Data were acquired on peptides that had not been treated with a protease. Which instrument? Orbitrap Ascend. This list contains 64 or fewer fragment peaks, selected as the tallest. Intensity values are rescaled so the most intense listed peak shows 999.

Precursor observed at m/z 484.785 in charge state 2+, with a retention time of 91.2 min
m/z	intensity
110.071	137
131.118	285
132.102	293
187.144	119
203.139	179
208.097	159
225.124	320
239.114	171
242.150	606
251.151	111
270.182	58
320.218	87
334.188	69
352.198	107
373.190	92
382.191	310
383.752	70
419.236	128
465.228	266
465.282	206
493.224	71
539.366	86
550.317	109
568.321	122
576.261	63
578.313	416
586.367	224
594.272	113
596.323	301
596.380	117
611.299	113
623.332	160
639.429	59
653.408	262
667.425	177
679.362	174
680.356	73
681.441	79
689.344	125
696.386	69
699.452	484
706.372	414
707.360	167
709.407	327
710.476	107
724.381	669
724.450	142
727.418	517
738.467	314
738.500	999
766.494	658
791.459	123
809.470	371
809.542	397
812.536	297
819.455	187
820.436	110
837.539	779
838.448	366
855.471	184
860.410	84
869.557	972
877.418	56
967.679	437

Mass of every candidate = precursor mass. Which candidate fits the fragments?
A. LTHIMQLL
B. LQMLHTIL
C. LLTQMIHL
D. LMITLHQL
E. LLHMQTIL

B.

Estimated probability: 0.99
Assigned peaks:
132.10  y1
596.38  y5
727.42  y6
855.47  y7
242.15  b2
373.19  b3
623.33  b5
724.38  b6
419.24  b7^2
465.28  y4-18
709.41  y6-18
838.45  y7-17
225.12  b2-17
706.37  b6-18
707.36  b6-17
819.46  b7-18
820.44  b7-17
696.39  a6
334.19  internal-LHT-18
352.20  internal-LHT
382.19  internal-MLH
110.07  imm(H)